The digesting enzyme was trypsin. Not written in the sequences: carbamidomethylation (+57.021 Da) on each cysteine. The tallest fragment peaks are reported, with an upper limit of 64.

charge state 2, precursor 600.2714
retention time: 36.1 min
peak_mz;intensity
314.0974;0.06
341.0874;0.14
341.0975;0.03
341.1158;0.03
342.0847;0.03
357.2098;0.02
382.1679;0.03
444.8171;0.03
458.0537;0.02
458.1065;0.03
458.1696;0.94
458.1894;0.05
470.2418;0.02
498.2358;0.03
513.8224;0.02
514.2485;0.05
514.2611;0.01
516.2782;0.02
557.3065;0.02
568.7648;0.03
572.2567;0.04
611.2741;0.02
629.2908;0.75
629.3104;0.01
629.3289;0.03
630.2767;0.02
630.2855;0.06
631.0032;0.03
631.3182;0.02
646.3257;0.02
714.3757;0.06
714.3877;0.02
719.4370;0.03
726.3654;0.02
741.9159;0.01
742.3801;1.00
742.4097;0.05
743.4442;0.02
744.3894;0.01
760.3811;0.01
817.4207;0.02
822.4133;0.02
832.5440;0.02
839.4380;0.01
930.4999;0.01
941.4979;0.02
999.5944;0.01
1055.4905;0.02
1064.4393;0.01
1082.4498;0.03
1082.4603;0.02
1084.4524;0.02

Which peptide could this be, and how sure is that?
RDIEDIPY[+79.9663]V, probability 99%

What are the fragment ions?
- y3, 458.1696
- b4, 514.2611
- b5-18, 611.2741
- b5, 629.2908
- a6, 714.3757
- b6, 742.3801
- b7-17, 822.4133
- b7, 839.4380
- b8-18, 1064.4393
- b8, 1082.4603

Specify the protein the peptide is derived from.
Transcription elongation factor A protein-like 4 (TCEAL4, Q96EI5), residues 207 to 215.

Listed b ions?
b4, b5, b6, b7 and b8.